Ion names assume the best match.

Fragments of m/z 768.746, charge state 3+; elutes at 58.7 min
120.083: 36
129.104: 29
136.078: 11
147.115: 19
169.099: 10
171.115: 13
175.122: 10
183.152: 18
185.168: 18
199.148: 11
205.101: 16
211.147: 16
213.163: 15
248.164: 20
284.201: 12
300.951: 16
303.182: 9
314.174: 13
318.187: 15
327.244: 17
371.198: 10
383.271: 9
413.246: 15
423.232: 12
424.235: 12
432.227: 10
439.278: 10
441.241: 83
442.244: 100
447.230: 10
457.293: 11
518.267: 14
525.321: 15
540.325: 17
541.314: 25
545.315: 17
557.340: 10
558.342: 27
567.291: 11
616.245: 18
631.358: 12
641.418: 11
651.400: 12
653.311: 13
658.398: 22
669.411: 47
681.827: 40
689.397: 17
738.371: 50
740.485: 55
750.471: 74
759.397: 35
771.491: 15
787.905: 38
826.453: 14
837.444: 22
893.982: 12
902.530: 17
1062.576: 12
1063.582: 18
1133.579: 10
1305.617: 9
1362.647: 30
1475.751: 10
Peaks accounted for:
120.083: immonium F
129.104: y1-18
136.078: immonium Y
147.115: y1
205.101: b2
248.164: y2
284.201: internal-ALV
314.174: internal-IEA
318.187: b3
371.198: internal-GIEA
383.271: internal-ALVV
413.246: internal-EALV
447.230: b4
518.267: b5
567.291: y11^2+
631.358: b6
653.311: y13^2+
681.827: y14^2+
689.397: y7
738.371: y15^2+
787.905: y16^2+
826.453: y8
837.444: y17^2+
893.982: y18^2+
1133.579: y11
1305.617: y13
1362.647: y14
Suggested sequence: FGIEALVVIGGDGSYHGAEALTK, 0.99
Mods: none; Monoisotopic mass: 2303.1798 Da; Share of listed intensity explained: 37%; Bond coverage: 14 of 22; Protein: ATP-dependent 6-phosphofructokinase (pfkA, A0A1D2KC71); Residues: 92-114; Order taken from the database: F1-G2, G11-D12, G13-Y15, G17-L21

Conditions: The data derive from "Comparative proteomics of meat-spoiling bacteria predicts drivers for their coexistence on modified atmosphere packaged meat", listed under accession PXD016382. Conditions of this sample: material: bacterial cells; medium: meat simulation medium; time: exponential growth phase. The proteins had been digested by trypsin. The measurements used Q Exactive HF-X as the mass spectrometer and HCD for fragmentation.